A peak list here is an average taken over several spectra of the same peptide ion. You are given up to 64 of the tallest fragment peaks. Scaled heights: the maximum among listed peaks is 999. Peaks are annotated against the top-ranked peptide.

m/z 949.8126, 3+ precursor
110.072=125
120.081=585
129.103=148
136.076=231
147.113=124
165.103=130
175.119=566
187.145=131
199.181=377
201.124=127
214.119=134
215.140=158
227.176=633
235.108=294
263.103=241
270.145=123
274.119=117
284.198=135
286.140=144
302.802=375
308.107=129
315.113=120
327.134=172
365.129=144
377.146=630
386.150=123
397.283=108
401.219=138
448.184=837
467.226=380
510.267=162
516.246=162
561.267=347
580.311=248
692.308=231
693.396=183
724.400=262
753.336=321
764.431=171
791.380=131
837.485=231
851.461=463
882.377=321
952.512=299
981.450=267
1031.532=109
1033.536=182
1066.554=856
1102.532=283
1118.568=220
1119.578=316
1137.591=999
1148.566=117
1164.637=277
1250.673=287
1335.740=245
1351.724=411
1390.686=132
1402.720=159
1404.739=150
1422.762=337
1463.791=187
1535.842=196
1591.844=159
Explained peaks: {"y1": 175.12, "y3": 467.23, "y4": 580.31, "y5": 693.40, "y6": 764.43, "y7": 851.46, "y8": 952.51, "y9": 1066.55, "y10": 1137.59, "y11": 1250.67, "y12": 1351.72, "y13": 1422.76, "y14": 1535.84, "b2": 263.10, "b3": 377.15, "b4": 448.18, "b5": 561.27, "b6": 692.31, "b7": 791.38, "y10-H2O": 1119.58, "y13-H2O": 1404.74, "a2": 235.11, "int TL-CO": 187.15, "int LL-CO": 199.18, "int TL": 215.14, "int LL": 227.18, "int VGE": 286.14, "int LMVG": 401.22, "imm(F)": 120.08, "imm(Y)": 136.08}
Proposed sequence: DFNALMVGETSFLATLANTSALLYER
Chance of being right: 99%
Competing matches: none found
Mods: none
Chemical formula: C127H199N31O41S
Bonds covered: 19 of 25
Residues whose order the peaks leave open: D1-F2, G8-F12, Y24-E25

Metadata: The sample was obtained from Escherichia coli. Fragmentation by HCD.